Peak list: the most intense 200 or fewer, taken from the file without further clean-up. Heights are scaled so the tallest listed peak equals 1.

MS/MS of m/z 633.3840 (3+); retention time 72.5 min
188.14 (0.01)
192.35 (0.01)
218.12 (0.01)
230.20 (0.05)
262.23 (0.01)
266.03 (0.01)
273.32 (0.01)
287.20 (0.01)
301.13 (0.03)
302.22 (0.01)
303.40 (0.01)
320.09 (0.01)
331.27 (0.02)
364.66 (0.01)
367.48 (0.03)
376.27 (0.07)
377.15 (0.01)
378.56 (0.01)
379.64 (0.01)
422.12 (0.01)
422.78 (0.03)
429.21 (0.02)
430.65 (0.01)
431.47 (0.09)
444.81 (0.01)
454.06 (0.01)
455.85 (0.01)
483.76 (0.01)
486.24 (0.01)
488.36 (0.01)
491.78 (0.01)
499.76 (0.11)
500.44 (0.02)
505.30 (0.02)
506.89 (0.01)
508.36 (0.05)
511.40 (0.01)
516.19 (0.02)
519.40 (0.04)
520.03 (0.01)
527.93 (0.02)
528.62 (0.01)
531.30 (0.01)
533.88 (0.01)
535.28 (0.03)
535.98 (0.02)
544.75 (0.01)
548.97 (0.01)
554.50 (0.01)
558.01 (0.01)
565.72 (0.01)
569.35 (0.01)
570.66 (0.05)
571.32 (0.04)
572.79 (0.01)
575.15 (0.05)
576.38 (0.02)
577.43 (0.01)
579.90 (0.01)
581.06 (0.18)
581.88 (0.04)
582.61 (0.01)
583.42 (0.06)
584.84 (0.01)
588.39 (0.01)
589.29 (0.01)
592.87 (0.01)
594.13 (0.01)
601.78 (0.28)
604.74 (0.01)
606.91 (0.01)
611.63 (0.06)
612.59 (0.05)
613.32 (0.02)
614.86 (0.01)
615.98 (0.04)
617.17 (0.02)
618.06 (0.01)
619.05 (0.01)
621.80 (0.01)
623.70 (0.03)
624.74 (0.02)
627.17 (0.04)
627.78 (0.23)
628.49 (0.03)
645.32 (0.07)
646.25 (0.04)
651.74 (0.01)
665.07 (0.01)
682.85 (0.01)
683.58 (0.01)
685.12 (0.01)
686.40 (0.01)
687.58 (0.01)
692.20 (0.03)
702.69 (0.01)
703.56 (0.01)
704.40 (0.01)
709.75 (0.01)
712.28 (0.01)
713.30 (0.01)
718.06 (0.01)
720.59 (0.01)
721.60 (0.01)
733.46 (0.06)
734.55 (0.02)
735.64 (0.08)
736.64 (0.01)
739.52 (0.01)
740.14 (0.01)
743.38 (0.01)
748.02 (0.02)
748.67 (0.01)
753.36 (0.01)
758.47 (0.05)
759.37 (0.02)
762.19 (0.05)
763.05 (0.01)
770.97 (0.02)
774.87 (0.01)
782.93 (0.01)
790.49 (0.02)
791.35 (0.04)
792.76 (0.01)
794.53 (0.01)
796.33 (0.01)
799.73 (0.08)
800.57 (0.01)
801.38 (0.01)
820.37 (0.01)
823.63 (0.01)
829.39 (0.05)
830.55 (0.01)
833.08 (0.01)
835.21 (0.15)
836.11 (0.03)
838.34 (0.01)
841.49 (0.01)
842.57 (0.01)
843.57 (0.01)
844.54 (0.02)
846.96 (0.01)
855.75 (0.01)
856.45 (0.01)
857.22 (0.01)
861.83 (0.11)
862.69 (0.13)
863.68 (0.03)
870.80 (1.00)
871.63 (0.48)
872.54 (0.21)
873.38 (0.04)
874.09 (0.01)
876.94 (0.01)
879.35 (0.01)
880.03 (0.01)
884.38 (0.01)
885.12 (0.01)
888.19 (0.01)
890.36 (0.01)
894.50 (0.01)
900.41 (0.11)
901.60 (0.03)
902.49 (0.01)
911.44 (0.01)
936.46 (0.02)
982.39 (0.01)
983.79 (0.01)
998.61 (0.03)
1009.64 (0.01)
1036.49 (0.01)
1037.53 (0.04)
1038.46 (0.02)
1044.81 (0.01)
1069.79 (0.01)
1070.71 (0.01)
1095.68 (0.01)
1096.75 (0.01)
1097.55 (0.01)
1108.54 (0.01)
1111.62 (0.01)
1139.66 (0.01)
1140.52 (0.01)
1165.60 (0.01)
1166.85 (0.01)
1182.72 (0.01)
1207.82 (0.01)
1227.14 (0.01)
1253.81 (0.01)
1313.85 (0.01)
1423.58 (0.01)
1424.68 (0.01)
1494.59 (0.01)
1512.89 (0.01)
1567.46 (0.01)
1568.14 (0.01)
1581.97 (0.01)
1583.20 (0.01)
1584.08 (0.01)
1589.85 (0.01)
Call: [TMT6plex]-AQSELAAHQK[TMT6plex]K[TMT6plex]
P(correct): 0.99
Modified residues: a TMT 6/10/11-plex tag on the N-terminus, a TMT 6/10/11-plex tag on K10 and a TMT 6/10/11-plex tag on K11; Chemical formula: C75[13C]12H147N20[15N]3O23; Explained intensity: 23%; Bonds covered: 10 of 10; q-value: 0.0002; Protein: Proteasome subunit alpha type-1 (Psma1, P18420)
Peak labels:
b1+ 301.13
y2++ 367.48
y1+ 376.27
y1+ 13C 377.15
b2+ 429.21
y3++ 431.47
y4++ 499.76
b3+ 516.19
b8++ 519.40
y5++ 535.28
b9++ 583.42
b4+ 645.32
b4+ 13C 646.25
y8++ 692.20
y2+ 733.46
y2+ 13C 734.55
y9++ 735.64
b5+ 758.47
b5+ 13C 759.37
b10++ 762.19
y10++ 799.73
b6+ 829.39
b6+ 13C 830.55
y3+ 861.83
b7+ 900.41
b7+ 13C 901.60
y4+ 998.61
b8+ 1037.53
b8+ 13C 1038.46

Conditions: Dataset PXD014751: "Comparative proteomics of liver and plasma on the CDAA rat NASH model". Sampled organism(s): Rattus norvegicus. Experimental condition: strain: Han Wistar (RjHan:WI); time: 12 weeks on diet; diet: CDAA and CSAA animals mixed in one TMT plex. Enzyme used for proteolysis: trypsin. MS instrument: Orbitrap Fusion Lumos | fragmentation: CID. Expect fragment mass errors of up to 0.5 m/z.